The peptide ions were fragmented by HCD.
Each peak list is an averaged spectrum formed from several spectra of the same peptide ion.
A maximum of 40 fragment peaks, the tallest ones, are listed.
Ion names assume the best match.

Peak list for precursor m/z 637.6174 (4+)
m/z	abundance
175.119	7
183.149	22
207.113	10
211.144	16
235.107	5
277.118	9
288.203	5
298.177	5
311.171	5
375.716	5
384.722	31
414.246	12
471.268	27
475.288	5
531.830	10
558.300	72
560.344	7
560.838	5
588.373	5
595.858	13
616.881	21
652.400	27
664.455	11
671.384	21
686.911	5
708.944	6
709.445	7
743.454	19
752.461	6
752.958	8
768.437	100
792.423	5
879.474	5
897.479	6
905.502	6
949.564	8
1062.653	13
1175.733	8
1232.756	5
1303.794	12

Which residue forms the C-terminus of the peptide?
It is arginine (R).

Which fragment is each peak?
175.12: y1 +R; 414.25: y4 +PAA; 471.27: y5 +G; 558.30: y6 +S; 671.38: y7 +L; 768.44: y8 +P; 384.72: y8 2+; 897.48: y9 +E; 211.14: b2 +LP; 664.46: b6; 949.56: b9 +PGM; 475.29: b9 2+; 1062.65: b10 +L; 531.83: b10 2+; 1175.73: b11 +I; 588.37: b11 2+; 1232.76: b12 +G; 616.88: b12 2+; 1303.79: b13 +A; 652.40: b13 2+; 708.94: b14 2+ +L; 752.46: b15 2+ +S; 375.72: y8-H2O 2+; 879.47: y9-H2O; 743.45: b15-H2O 2+; 183.15: a2; 207.11: internal SF-CO; 235.11: internal SF; 277.12: internal FE; 298.18: internal PLS; 709.45: b14 2+ M+1; 752.96: b15 2+ M+1

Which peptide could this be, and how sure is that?
LPLALRPGMLIGALSFEPLSGPAAR, probability 99%